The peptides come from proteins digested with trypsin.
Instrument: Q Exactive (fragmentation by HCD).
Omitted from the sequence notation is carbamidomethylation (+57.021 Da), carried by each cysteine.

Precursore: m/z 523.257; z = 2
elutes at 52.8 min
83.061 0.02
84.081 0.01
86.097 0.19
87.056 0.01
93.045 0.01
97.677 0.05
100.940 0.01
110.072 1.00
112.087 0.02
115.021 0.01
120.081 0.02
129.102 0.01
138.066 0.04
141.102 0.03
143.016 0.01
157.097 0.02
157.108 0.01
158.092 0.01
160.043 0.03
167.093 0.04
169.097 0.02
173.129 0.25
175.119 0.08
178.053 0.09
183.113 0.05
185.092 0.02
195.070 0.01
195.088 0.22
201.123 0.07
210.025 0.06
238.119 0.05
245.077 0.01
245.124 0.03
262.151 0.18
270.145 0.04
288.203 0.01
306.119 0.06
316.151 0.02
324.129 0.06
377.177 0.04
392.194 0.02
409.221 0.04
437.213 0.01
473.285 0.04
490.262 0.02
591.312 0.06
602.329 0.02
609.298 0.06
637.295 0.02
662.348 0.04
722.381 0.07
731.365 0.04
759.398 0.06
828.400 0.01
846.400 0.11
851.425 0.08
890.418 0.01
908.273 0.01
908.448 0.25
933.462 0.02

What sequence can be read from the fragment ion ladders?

Precursor (2+) at m/z 523.257: neutral mass 1044.499 Da.

y ions read from the C-terminal end; the starting point is water plus a proton (19.018):
y1 175.119: +156.101 = R
y2 262.151: +87.032 = S
y3 409.221: +147.070 = F
y5 609.298: +200.077 = possibly A + E (order not shown)
y6 722.381: +113.083 = L/I
y7 851.425: +129.044 = E
y8 908.448: +57.023 = G
Step from the final y ion to the whole peptide (MH+): 137.06 = H

From a start of one proton (1.007), the b ions read from the N-terminal end:
b2 195.088: +194.081 = possibly G + H (order not shown)
b3 324.129: +129.041 = E
b4 437.213: +113.084 = L/I
b6 637.295: +200.082 = possibly A + E (order not shown)
MH+ - H2O - last b ion: 390.20 = a gap, not read here

So far the sequence reads HGEL(200.082 Da)FSR, with masses in place of the unread parts. Leu and Ile weigh the same, so both are written L.

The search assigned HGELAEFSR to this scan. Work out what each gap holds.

AE weighs 200.080, for the gap of 200.082.
Peptide mass: 1044.499 Da (calculated).

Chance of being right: 0.99
What each peak is: 86.097 -> Imm-L/I, 110.072 -> Imm-H, 112.087 -> Imm-R-NH3, 120.081 -> Imm-F, 157.108 -> y1-H2O, 158.092 -> y1-NH3, 167.093 -> a2, 175.119 -> y1, 195.088 -> b2, 245.124 -> y2-NH3, 262.151 -> y2, 306.119 -> b3-H2O, 324.129 -> b3, 392.194 -> y3-NH3, 409.221 -> y3, 437.213 -> b4, 609.298 -> y5, 637.295 -> b6, 722.381 -> y6, 851.425 -> y7, 908.448 -> y8
Another precursor seems to contribute: SLDEEGLQR/2 at m/z 523.76, with 201.123 -> b2, 316.151 -> b3, 473.285 -> y4, 602.329 -> y5, 731.365 -> y6, 846.400 -> y7